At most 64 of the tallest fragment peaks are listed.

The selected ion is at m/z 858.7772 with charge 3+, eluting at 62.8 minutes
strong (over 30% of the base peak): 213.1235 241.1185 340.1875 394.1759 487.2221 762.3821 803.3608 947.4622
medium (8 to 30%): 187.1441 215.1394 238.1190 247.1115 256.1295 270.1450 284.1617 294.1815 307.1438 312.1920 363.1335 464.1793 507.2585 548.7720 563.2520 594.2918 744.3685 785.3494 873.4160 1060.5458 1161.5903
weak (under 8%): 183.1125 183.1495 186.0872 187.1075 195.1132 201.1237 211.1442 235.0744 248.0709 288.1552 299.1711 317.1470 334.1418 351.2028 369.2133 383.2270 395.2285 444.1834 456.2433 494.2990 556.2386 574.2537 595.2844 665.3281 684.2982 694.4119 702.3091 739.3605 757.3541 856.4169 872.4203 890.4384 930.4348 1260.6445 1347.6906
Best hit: no reliable match

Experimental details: The proteins were cleaved with trypsin. Instrument: Q Exactive (fragmentation by HCD).